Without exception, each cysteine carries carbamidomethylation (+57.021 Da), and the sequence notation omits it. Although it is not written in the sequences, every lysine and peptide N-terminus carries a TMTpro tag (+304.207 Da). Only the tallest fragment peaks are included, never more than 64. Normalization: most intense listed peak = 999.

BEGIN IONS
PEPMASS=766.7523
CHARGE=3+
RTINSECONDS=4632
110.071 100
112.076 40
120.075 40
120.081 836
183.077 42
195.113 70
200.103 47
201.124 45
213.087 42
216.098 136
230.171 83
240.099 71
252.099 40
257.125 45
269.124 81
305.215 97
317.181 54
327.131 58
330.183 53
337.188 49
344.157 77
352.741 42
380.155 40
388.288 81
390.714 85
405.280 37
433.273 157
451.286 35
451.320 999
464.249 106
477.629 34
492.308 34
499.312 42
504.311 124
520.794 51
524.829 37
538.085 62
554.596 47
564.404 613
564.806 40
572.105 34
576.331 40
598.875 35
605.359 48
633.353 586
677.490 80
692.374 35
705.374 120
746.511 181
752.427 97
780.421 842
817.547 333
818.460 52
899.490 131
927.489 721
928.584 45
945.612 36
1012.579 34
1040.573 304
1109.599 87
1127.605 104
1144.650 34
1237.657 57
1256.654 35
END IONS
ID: QAEFFLSQQAS[Phospho]LLK
Confidence: high
PTMs: phosphorylation on S11 | Elemental formula: C90[13C]14H167N20[15N]4O31P | Calculated monoisotopic mass: 2297.2318 Da | Share of listed intensity explained: 78% | Protein's organism: Homo sapiens | Neutral mass: 2297.235 Da
Identified fragments: y1 = 451.320 | y2 = 564.404 | y3 = 677.490 | b1 = 433.273 | b2 = 504.311 | b3 = 633.353 | b4 = 780.421 | b5 = 927.489 | b6 = 1040.573 | b7 = 1127.605 | y4-H3PO4 = 746.511 | y5-H3PO4 = 817.547 | y6-H3PO4 = 945.612 | b7-H2O = 1109.599 | b8-H2O = 1237.657 | a1 = 405.280 | a3 = 605.359 | a4 = 752.427 | a5 = 899.490 | a6 = 1012.579 | internal QA = 200.103 | internal LS = 201.124 | internal SQ = 216.098 | internal QQ = 257.125 | internal SQQ = 344.157 | F immonium = 120.081 | intact tag = 305.215

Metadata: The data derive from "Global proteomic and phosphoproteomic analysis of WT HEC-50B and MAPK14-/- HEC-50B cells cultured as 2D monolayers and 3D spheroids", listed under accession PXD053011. The sample was taken from Homo sapiens. Cleaved with trypsin. Instrument: Orbitrap Exploris 480 (fragmentation by HCD).